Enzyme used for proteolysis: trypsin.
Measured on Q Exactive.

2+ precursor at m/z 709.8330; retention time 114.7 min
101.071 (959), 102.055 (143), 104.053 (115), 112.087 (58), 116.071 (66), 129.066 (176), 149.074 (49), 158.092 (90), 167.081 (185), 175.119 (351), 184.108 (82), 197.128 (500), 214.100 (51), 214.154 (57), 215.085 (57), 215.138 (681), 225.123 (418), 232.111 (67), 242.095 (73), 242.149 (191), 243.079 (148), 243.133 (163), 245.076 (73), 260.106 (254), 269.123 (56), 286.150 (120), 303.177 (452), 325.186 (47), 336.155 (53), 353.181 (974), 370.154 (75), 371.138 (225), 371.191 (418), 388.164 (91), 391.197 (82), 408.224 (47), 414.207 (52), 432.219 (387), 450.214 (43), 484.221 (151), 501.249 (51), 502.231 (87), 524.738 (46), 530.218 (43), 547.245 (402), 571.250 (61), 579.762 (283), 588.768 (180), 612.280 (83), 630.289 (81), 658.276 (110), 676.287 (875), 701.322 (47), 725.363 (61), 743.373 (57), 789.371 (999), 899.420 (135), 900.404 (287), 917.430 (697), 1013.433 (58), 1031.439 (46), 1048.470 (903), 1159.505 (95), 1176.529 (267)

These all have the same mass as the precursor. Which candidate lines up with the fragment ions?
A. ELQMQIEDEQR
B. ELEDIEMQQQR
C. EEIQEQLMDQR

Answer A: ELQMQIEDEQR. Looking at matched b and y ions, we get 16 for A, 5 for B and 2 for C.

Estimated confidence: confident, 99%
Matched peaks: {"789.371": "y6", "353.181": "b3-H2O", "101.071": "immonium Q", "1048.470": "y8", "676.287": "y5", "917.430": "y7", "215.138": "a2", "303.177": "y2", "225.123": "b2-H2O", "371.191": "b3", "547.245": "y4", "432.219": "y3", "175.119": "y1", "900.404": "y7-NH3", "579.762": "y9-H2O++", "1176.529": "y9", "260.106": "internal-QM", "242.149": "internal-LQ", "588.768": "y9++", "243.133": "b2", "484.221": "b4-H2O", "102.055": "a1", "899.420": "y7-H2O", "286.150": "y2-NH3", "104.053": "immonium M", "658.276": "y5-H2O", "1159.505": "y9-NH3", "388.164": "internal-QMQ", "158.092": "y1-NH3", "502.231": "b4", "612.280": "b5-H2O", "630.289": "b5", "245.076": "internal-ED", "232.111": "internal-QM-CO", "725.363": "b6-H2O", "112.087": "immonium R-NH3", "743.373": "b6", "214.154": "internal-LQ-CO", "414.207": "y3-H2O", "501.249": "internal-LQMQ", "701.322": "precursor-NH3++", "524.738": "y8++", "1031.439": "y8-NH3", "530.218": "y4-NH3", "450.214": "y7-H2O++"}